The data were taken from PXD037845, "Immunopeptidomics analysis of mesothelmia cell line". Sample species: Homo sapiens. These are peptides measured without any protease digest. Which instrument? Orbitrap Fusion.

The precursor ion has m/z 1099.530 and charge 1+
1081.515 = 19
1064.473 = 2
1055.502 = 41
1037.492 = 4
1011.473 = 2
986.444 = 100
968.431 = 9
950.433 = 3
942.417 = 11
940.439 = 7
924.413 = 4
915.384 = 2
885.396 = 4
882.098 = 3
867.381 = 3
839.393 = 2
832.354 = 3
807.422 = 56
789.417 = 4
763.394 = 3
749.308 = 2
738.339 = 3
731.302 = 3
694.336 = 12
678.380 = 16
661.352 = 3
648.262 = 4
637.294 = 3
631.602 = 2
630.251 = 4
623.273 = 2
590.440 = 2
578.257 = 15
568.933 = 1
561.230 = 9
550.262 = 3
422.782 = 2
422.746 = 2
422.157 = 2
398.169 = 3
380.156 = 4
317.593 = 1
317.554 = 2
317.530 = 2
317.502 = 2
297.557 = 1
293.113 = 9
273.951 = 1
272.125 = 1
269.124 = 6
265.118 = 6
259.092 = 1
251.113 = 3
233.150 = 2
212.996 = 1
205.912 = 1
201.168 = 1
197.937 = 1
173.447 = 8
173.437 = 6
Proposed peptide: YEERSTTTI
Posterior probability: 99%
Monoisotopic mass: 1098.5193 Da; Share of listed intensity explained: 40%; Bonds covered: 5 of 8; Species: Homo sapiens; Neutral mass: 1098.523 Da; Order not shown by the fragments: Y1-E2, S5-T7
Interpreted peaks: 233.150 y(2) | 265.118 a(2) | 293.113 b(2) | 422.157 b(3) | 550.262 a(4) | 561.230 b(4)-NH3 | 578.257 b(4) | 648.262 b(5)-NH3 | 661.352 y(6)-NH3 | 678.380 y(6) | 749.308 b(6)-NH3 | 789.417 y(7)-H2O | 807.422 y(7) | 839.393 a(7) | 867.381 b(7) | 940.439 a(8) | 950.433 b(8)-H2O | 968.431 b(8) | 1081.515 precursor-H2O